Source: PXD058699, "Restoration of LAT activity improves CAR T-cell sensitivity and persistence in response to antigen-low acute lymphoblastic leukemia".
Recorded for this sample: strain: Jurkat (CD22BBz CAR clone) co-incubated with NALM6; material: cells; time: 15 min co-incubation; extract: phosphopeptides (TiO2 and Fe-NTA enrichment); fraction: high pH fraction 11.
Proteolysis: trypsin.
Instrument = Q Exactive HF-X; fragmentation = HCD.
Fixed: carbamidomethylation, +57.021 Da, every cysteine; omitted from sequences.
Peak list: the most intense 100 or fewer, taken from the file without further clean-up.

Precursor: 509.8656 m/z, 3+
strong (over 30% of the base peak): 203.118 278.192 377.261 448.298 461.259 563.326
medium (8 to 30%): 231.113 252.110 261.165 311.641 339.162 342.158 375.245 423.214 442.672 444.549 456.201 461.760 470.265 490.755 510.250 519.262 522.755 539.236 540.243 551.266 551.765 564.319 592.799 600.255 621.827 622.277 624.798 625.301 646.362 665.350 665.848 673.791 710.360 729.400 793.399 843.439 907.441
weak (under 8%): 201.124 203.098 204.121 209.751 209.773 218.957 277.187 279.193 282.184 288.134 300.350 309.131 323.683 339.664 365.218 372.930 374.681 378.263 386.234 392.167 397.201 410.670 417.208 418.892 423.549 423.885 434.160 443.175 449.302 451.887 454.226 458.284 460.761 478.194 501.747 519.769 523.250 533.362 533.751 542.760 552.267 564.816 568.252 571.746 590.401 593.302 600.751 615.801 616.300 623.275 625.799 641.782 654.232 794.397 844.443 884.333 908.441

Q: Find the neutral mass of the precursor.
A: 1526.575 Da; that is (m/z − 1.00728) times 3.

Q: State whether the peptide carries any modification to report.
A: Yes, record phosphorylation on T1, phosphorylation on T6, oxidation on M7 and a heavy SILAC label on R12.

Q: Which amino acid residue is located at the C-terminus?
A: Arginine [R].

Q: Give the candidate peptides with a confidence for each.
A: T[Phospho]FGHNT[Phospho]M[Oxidation]DAVPR[Label:13C(6)] (firm, 99%)

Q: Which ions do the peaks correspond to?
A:
278.192: y2
377.261: y3
448.298: y4
563.326: y5
710.360: y6
571.746: y9^2
600.255: y10^2
673.791: y11^2
261.165: y2-NH3
646.362: y6-CH4SO
793.399: y7-H3PO4
397.201: y7-H3PO4^2
907.441: y8-H3PO4
454.226: y8-H3PO4^2
522.755: y9-H3PO4^2
551.266: y10-H3PO4^2
568.252: y10-CH4SO^2
624.798: y11-H3PO4^2
231.113: b2-H3PO4
288.134: b3-H3PO4
539.236: b5-H3PO4
252.110: internal HN
309.131: internal GHN
342.158: internal FGH
456.201: internal FGHN
279.193: y2+i
378.263: y3+i
449.302: y4+i
540.243: b5-H3PO4+i
551.765: y10-H3PO4^2+i
552.267: y10-H3PO4^2+2i
600.751: y10^2+i
625.301: y11-H3PO4^2+i
625.799: y11-H3PO4^2+2i
794.397: y7-H3PO4+i
908.441: y8-H3PO4+i

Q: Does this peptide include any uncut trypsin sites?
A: Missed sites: 0.

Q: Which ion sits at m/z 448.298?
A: For m/z 448.298, the assignment is y4: the last 4 residues (AVPR), charge 1+.

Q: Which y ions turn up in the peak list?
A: y2, y3, y4, y5, y6, y9, y10 and y11.

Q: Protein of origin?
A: Solute carrier family 12 member 2 (SLC12A2, P55011), residues 212 to 223.